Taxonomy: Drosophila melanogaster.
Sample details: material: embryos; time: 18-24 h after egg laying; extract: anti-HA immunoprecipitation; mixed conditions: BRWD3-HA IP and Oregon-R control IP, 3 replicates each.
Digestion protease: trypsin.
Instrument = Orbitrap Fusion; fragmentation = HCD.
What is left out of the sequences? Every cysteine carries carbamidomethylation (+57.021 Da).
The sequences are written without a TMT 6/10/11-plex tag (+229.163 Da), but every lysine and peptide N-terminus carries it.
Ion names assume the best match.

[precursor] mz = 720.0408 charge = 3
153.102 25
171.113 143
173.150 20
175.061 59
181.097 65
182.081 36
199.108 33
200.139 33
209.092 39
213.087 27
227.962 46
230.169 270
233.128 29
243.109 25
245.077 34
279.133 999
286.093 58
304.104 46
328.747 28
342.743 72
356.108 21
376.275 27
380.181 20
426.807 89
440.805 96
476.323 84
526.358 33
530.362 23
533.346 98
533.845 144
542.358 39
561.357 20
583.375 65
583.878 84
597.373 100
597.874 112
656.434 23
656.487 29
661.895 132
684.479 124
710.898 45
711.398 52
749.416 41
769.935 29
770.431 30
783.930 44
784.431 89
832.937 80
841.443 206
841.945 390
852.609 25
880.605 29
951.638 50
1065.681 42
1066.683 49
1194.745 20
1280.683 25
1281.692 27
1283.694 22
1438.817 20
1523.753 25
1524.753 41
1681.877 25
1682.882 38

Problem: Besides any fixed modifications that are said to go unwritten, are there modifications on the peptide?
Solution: No reportable modification.

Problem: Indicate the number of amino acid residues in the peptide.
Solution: Number of residues: 15.

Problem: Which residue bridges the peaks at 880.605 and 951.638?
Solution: The difference is 71.033, which corresponds to alanine (A), residue mass 71.037.

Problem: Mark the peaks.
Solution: internal-VA (171.113), internal-PT-H2O (181.097), y1 (182.081), internal-PT (199.108), internal-DP (213.087), cleaved tag (230.169), internal-NQ (243.109), internal-ED (245.077), y2 (279.133), b2++ (342.743), y3 (380.181), b4++ (440.805), b5++ (476.323), b6++ (533.346), b7++ (597.373), b7++ 13C (597.874), a2 (656.487), b8++ (661.895), b2 (684.479), b9-NH3++ (710.898), b9-NH3++ 13C (711.398), b10++ (783.930), b11-NH3++ (832.937), b11++ (841.443), b11++ 13C (841.945), a4 (852.609), b4 (880.605), b5 (951.638), b6 (1065.681), b6 13C (1066.683), b11 (1681.877), b11 13C (1682.882)

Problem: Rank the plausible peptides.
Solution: PKPVANQEDEDPTPY
Chance of being right: 0.99

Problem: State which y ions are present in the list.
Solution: y1, y2 and y3.

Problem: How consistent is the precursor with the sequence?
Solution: theoretical_mz=720.0405; error=+0.5 ppm.

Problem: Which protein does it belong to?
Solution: Myosin heavy chain, muscle (Mhc, P05661), residues 2 to 16 (not unique: other genes encoding it, 2).

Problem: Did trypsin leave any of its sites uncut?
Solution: No site was missed.